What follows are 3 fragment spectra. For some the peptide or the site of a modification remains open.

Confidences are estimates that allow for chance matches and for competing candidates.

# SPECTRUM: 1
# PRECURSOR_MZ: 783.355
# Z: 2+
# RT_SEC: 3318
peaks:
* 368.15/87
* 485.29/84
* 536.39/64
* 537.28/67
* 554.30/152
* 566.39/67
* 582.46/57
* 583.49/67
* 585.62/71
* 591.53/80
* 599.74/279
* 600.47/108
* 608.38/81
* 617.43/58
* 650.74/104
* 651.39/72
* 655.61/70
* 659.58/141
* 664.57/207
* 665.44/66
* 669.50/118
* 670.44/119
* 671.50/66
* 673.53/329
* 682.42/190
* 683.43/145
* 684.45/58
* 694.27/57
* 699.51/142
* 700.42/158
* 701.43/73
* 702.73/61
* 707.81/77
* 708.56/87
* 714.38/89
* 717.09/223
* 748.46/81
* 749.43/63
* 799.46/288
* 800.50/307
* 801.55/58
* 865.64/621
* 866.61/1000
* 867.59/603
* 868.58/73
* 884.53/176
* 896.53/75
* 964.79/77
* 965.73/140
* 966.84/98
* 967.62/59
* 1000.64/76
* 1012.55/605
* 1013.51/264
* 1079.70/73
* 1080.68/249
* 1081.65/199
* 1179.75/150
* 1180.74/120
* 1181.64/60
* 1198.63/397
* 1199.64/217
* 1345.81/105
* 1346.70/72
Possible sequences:
1) IAHYN[+0.9840]NGLQWFSD [50%]
2) IAHYNN[+0.9840]GLQWFSD [40%]
The peaks do not settle the modification site.
From protein: ER membrane protein complex subunit 4 (EMC4, P53073)
Precursor neutral mass: 1564.695 Da
Interpreted peaks, assuming the first: 368.15 y3, 554.30 y4, 682.42 y5, 485.29 b4, 600.47 b5, 714.38 b6, 884.53 b8, 1012.55 b9, 1198.63 b10, 1345.81 b11, 673.53 b11 2+, 717.09 b12 2+, 536.39 y4-H2O, 537.28 y4-NH3, 582.46 b5-H2O, 1013.51 b9 M+1, 1199.64 b10 M+1, 1346.70 b11 M+1

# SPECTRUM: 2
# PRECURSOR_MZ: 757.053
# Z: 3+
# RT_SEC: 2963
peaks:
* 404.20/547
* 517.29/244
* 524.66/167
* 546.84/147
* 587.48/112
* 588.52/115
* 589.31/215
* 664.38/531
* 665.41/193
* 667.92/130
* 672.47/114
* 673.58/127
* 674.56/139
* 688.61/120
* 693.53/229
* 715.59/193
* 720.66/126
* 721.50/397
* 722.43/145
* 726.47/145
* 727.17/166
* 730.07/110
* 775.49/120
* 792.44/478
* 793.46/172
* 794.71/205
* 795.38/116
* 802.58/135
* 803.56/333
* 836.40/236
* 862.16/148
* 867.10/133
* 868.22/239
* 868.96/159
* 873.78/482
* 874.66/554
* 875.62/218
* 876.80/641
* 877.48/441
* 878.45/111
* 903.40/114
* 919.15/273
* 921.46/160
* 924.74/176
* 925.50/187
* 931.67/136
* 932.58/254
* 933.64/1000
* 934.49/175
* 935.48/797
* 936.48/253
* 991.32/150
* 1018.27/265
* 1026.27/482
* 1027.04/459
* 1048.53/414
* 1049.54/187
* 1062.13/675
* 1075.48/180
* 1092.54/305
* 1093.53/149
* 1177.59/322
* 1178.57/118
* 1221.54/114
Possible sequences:
1) VLFQ[+0.9840]MTAENGEILPDKTFSK [30%]
2) VLFQMTAEN[+0.9840]GEILPDKTFSK [30%]
3) anything else [40%]
The peaks do not settle the modification site.
Precursor neutral mass: 2268.137 Da
Interpreted peaks, assuming the first: 935.48 y8, 1048.53 y9, 1177.59 y10, 589.31 y10 2+, 721.50 b6, 792.44 b7, 921.46 b8, 1092.54 b10, 546.84 b10 2+, 1221.54 b11, 667.92 b12 2+, 1062.13 b19 2+, 903.40 b8-H2O, 722.43 b6 M+1, 793.46 b7 M+1, 936.48 y8 M+1, 1049.54 y9 M+1, 1093.53 b10 M+1, 1178.57 y10 M+1

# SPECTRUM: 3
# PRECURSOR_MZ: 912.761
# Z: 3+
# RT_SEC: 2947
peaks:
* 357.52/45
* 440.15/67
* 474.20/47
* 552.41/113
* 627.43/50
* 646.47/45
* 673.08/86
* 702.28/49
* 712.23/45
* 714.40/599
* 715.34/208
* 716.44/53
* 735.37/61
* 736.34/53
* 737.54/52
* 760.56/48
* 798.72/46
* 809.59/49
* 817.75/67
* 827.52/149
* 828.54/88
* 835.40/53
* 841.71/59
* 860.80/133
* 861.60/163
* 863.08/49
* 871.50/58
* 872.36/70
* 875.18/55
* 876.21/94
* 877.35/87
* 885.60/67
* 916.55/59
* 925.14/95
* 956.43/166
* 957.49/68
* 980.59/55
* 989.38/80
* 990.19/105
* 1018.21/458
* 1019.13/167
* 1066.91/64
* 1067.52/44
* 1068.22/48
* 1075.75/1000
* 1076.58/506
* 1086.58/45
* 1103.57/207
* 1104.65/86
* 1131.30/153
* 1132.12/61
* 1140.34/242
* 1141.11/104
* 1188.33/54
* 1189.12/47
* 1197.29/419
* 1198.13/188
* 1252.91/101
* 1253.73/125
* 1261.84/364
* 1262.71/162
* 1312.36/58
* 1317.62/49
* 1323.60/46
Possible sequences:
1) LTENEN[+0.9840]GEQSC[+57.0215]ELQFEIPNDIKK [95%]
Molecular formula: C115H182N30O45S
Monoisotopic mass: 2735.2596 Da
Bond coverage: 13 of 22
From protein: Phospholipid-transporting ATPase accessory subunit CDC50 (CDC50, P25656)
Precursor neutral mass: 2735.261 Da
Residues whose order the peaks leave open: L1-T2, S10-E12, L13-Q14, P18-K23
Interpreted peaks: 714.40 y6, 827.52 y7, 956.43 y8, 1103.57 y9, 673.08 y11 2+, 860.80 y14 2+, 925.14 y15 2+, 989.38 y16 2+, 1018.21 y17 2+, 1075.75 y18 2+, 1140.34 y19 2+, 1197.29 y20 2+, 1261.84 y21 2+, 702.28 b6, 1086.58 y9-NH3, 440.15 b4-H2O, 552.41 y9 2+ or b10 2+, 715.34 y6 M+1, 828.54 y7 M+1, 957.49 y8 M+1, 1104.65 y9 M+1

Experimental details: Sample from Saccharomyces cerevisiae. The study examines which proteins bind the ISTTK motif in the N-terminal tail of the yeast flippase Drs2. GFP pull-downs after in vivo DSSO crosslinking compare the interactome of Drs2-GFP with that of the drs2-5A-GFP mutant (ISTTK replaced by AAAAA). Cleaved with trypsin. Data were collected with CID fragmentation on LTQ Orbitrap Velos. Fragment m/z values are accurate only to about 0.5.